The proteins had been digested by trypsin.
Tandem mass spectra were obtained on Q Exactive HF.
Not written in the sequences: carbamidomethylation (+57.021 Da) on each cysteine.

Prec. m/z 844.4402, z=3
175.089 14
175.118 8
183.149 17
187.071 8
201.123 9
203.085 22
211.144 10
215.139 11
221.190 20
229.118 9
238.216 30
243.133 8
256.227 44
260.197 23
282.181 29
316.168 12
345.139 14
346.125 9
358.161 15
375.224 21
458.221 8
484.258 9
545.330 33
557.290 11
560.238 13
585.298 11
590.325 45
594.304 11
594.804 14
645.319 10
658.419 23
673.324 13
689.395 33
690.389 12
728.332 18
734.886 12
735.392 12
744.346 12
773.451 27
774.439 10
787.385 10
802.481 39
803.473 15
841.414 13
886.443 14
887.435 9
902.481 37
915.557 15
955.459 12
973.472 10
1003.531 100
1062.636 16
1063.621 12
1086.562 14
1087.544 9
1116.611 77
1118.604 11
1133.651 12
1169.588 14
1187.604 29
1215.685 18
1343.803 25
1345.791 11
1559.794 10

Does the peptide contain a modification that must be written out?
No, none.

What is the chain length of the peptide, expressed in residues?
24 residues long.

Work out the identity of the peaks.
260.20: y2, 375.22: y3, 545.33: y5, 658.42: y6, 902.48: y8, 1003.53: y9, 1116.61: y10, 1215.69: y11, 203.09: b2, 316.17: b3, 560.24: b5, 673.32: b6, 1187.60: b12, 841.41: b8-H2O, 1169.59: b12-H2O, 175.09: a2, 187.07: int GE, 201.12: int IS, 215.14: int LT, 229.12: int DI, 243.13: int LE, 345.14: int TGGE, 346.13: int TED, 358.16: int LED

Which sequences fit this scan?
AMLEDISVLTGGEVITEDLGLDLK
Probability: 99%
Likely interfering peptide: LPFGGGSGGGVSITPIAFLIVGTTGVR [z=3] - 175.12: y1, 211.14: b2, 590.33: y6, 689.40: y7, 802.48: y8, 886.44: b11, 915.56: y9, 973.47: b12, 1062.64: y10, 1086.56: b13, 1343.80: y13